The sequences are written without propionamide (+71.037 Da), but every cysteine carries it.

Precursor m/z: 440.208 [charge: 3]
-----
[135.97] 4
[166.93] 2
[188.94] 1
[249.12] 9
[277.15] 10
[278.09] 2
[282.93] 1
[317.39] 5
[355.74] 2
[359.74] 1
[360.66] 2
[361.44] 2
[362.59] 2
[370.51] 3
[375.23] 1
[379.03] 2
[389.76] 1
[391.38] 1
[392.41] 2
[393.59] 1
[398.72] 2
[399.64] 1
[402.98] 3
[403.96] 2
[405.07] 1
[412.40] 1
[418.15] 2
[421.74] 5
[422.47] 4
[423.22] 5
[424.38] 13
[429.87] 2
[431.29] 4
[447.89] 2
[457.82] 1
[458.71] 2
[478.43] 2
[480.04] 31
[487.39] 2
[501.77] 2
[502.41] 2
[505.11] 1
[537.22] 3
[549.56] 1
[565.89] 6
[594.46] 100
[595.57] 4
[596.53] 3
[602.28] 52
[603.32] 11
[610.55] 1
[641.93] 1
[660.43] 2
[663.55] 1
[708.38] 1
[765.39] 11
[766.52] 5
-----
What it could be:
1. MGGDIHEFDLGK | near certain
Modifications: none
Elemental formula: C57H87N15O19S
Calculated mass: 1317.6023 Da
Protein match: 3-phosphoshikimate 1-carboxyvinyltransferase (aroA, A0A4P9CBH4)
Neutral mass: 1317.602 Da
Peak labels: 317.39 (y3); 423.22 (y7++); 480.04 (y8++); 537.22 (y9++); 565.89 (y10++); 594.46 (y11++)

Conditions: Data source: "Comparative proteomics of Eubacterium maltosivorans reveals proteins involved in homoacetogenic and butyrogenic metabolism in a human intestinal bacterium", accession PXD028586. Source organism: Eubacterium maltosivorans. Eubacterium maltosivorans, a human intestinal acetogen, was grown on lactate plus acetate, on H2/CO2, or on glucose to find proteins involved in lactate use and in the Wood-Ljungdahl pathway. Cell proteomes from each growth condition (three biological replicates each) were compared. The sample: material: cells; time: late exponential phase. Proteins were digested with trypsin. Spectra from LTQ Orbitrap, fragmentation method CID. Low-resolution MS/MS; allow 0.5 m/z on fragment masses.